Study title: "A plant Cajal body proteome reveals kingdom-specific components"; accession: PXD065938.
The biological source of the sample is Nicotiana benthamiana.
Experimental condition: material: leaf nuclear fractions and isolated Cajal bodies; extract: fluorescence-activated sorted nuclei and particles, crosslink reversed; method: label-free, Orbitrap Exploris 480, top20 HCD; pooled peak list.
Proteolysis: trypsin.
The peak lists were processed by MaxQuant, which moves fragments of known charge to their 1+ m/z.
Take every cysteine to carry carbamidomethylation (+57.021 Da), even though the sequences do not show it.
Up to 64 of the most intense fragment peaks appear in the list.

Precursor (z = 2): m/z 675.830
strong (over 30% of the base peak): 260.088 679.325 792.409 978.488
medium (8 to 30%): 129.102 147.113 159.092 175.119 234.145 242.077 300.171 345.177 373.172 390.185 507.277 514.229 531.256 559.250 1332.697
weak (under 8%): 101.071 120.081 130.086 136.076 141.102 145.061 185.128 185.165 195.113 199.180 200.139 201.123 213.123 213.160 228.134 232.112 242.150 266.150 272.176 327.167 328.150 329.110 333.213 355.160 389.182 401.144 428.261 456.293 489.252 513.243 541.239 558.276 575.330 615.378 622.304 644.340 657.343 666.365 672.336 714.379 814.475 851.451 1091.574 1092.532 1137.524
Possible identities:
1) GSDLWIGDSSVSK, secure, 99%
Modified residues: none; Monoisotopic mass: 1349.6463 Da; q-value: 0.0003; Measured neutral mass: 1349.645 Da; Residues whose order the peaks leave open: G1-S2
What each peak is: 129.102 (y1-H2O) | 130.086 (y1-NH3) | 145.061 (b2) | 147.113 (y1) | 159.092 (immonium W) | 234.145 (y2) | 242.077 (b3-H2O) | 260.088 (b3) | 272.176 (internal LW-CO) | 300.171 (internal LW) | 333.213 (y3) | 345.177 (a4) | 355.160 (b4-H2O) | 373.172 (b4) | 507.277 (y5) | 531.256 (a5) | 541.239 (b5-H2O) | 559.250 (b5) | 622.304 (y6) | 644.340 (a6) | 672.336 (b6) | 679.325 (y7) | 792.409 (y8) | 978.488 (y9) | 1091.574 (y10)